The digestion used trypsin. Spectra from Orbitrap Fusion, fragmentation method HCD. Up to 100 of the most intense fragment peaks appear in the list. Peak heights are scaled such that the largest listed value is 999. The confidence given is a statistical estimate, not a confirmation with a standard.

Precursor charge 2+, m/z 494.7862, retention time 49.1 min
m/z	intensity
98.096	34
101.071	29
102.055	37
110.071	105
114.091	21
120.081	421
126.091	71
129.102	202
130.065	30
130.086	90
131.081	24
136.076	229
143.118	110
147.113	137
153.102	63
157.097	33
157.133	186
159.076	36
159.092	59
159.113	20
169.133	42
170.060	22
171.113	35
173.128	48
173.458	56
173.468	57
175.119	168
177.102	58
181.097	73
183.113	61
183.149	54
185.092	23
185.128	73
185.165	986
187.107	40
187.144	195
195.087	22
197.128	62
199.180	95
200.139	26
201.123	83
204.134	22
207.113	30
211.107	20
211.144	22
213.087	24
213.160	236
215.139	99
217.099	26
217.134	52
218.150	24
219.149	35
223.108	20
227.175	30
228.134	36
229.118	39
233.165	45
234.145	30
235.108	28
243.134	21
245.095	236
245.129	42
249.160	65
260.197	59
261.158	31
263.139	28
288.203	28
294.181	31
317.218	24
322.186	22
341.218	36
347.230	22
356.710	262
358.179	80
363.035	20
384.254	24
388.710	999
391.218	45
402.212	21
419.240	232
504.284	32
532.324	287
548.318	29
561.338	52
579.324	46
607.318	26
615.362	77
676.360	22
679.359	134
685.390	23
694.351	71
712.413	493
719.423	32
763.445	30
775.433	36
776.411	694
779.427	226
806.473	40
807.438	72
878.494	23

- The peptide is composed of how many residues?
  It contains 8 residues.

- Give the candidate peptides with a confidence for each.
  VIPM[+15.9949]LPFR
How sure: 99%

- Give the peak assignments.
  F immonium	120.081
y1	175.119
internal IP-CO	183.149
a2	185.165
internal IP	211.144
b2	213.160
internal PM[+15.9949]-CO	217.099
internal PF-CO	217.134
internal PM[+15.9949]	245.095
internal PF	245.129
y2	322.186
y6-CH4SO 2+	356.710
internal IPM[+15.9949]	358.179
y6 2+	388.710
y3-NH3	402.212
y3	419.240
y4	532.324
y5-CH4SO	615.362
y5	679.359
y6-CH4SO	712.413
y6	776.411

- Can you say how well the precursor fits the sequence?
  Using the theoretical m/z of 494.7861, one obtains an error of +0.3 ppm.

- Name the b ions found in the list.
  b2.

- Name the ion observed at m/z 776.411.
  m/z 776.411 represents y6, namely the last 6 residues (PMLPFR), charge 1+.

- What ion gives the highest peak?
  That's y6 2+ at m/z 388.710, in other words the last 6 residues (PMLPFR), charge 2+.